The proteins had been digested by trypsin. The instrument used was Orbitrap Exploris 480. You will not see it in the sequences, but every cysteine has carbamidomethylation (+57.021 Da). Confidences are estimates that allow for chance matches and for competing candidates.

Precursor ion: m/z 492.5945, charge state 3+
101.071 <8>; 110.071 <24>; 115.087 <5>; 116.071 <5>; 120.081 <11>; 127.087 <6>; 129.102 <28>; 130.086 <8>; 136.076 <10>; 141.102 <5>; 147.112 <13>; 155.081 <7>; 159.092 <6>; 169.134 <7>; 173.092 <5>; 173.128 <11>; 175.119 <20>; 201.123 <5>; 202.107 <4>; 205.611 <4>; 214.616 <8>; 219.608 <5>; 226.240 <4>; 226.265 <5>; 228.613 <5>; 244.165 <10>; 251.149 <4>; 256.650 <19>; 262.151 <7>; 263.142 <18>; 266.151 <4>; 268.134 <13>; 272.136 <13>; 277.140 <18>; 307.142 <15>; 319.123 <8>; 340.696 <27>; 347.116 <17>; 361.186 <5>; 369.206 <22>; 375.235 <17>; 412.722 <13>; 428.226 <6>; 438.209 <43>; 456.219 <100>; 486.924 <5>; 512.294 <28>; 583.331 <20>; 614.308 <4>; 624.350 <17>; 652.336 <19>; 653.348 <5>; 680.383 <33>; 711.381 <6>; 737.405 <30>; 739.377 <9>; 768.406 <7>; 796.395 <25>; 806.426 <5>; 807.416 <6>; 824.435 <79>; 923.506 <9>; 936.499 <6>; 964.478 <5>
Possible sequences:
- RDPSPVSGPAHLSR, secure
Molecular formula: C62H102N22O20
Mass error: -1.6 ppm
Bonds covered: 11 of 13
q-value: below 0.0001
Precursor neutral mass: 1474.762 Da
Residues the ladder does not order: R1-D2, P3-S4
Interpreted peaks: y1 +R 175.119, y2 +S 262.151, y3 +L 375.235, y4 +H 512.294, y4^2 256.650, y5 +A 583.331, y6 +P 680.383, y6^2 340.696, y7 +G 737.405, y7^2 369.206, y8 +S 824.435, y8^2 412.722, y9 +V 923.506, b2 +RD 272.136, b4 +PS 456.219, b4^2 228.613, b5^2 +P 277.140, b6 +V 652.336, b7 +S 739.377, b8 +G 796.395, b10 +PA 964.478, y8-18 806.426, y8-17 807.416, b4-18 438.209, b4-18^2 219.608, b5-18^2 268.134, b7-18^2 361.186, a4 428.226, a6 624.350, a7 711.381, p-17^3 486.924, GP-28 internal 127.087, GP internal 155.081, LS-28 internal 173.128, LS internal 201.123, HL internal 251.149, immonium H 110.071